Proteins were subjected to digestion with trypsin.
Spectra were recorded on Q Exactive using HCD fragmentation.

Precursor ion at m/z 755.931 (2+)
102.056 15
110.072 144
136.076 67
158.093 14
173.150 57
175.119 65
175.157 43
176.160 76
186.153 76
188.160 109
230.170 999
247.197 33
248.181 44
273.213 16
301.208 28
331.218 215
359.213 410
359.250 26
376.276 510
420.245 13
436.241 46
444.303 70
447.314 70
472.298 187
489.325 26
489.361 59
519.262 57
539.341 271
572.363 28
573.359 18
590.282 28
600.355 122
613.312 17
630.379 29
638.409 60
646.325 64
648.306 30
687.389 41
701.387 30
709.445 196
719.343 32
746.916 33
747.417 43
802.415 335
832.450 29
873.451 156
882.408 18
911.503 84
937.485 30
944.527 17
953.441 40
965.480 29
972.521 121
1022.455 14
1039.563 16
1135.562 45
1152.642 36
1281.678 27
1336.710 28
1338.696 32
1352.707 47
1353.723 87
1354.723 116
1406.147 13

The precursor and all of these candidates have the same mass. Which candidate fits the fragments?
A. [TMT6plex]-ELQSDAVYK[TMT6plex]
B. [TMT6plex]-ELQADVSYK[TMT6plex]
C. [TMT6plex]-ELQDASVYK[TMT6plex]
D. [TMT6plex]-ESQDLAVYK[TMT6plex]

A ([TMT6plex]-ELQSDAVYK[TMT6plex]). In terms of matched b and y ions, the counts are 14 for A, 10 for B, 12 for C and 10 for D.

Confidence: very strong, 99%
Peaks accounted for: E immonium (102.056), Y immonium (136.076), whole tag (230.170), a1 (331.218), b1 (359.213), y1-NH3 (359.250), y1 (376.276), a2 (444.303), b2 (472.298), y2 (539.341), a3 (572.363), b3 (600.355), y3 (638.409), b4 (687.389), y4 (709.445), p-NH3^2 (747.417), b5 (802.415), b6 (873.451), y6 (911.503), a7 (944.527), b7 (972.521), y7 (1039.563), y8 (1152.642)